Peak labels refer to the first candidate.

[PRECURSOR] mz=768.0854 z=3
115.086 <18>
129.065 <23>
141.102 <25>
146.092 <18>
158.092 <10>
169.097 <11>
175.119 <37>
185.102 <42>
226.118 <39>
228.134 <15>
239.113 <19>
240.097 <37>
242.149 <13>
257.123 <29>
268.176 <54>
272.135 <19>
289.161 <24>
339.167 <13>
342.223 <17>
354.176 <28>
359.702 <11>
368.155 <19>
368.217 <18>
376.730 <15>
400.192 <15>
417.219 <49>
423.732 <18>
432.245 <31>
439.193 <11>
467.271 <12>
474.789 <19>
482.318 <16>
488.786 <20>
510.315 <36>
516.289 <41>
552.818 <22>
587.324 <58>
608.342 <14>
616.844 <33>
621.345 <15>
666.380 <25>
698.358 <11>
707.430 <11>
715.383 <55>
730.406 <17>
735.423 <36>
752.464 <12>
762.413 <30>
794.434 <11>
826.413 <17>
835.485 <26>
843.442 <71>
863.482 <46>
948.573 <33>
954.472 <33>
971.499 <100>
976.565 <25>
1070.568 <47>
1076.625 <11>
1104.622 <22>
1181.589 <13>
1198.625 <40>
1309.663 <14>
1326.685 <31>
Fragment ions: 175.119 [y1 +R], 289.161 [y2 +N], 417.219 [y3 +Q], 516.289 [y4 +V], 587.324 [y5 +A], 715.383 [y6 +Q], 843.442 [y7 +Q], 971.499 [y8 +Q], 1070.568 [y9 +V], 1198.625 [y10 +Q], 1326.685 [y11 +Q], 342.223 [b2 +(cam)-KR], 510.315 [b4 +PA], 735.423 [b6 +PQ], 368.217 [b6^2], 863.482 [b7 +Q], 432.245 [b7^2], 976.565 [b8 +I], 488.786 [b8^2], 1104.622 [b9 +Q], 552.818 [b9^2], 616.844 [b10^2 +Q], 666.380 [b11^2 +V], 730.406 [b12^2 +Q], 794.434 [b13^2 +Q], 158.092 [y1-17], 272.135 [y2-17], 400.192 [y3-17], 698.358 [y6-17], 826.413 [y7-17], 954.472 [y8-17], 1181.589 [y10-17], 1309.663 [y11-17], 359.702 [b6-17^2], 423.732 [b7-17^2], 482.318 [a4], 707.430 [a6], 835.485 [a7], 948.573 [a8], 1076.625 [a9], 762.413 [parent-17^3], 141.102 [int. PA-28], 169.097 [int. PA], 226.118 [int. PQ], 228.134 [int. QV], 242.149 [int. QI], 257.123 [int. QQ], 354.176 [int. PQQ]
Interpretation: (cam)-KRPAPQQIQQVQQQAVQNR
Match confidence: likely
Neutral mass: 2301.234 Da

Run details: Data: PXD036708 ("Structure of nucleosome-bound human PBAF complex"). Material from Homo sapiens was analysed. Enzyme: trypsin. The instrument was Q Exactive, and the fragmentation method was HCD.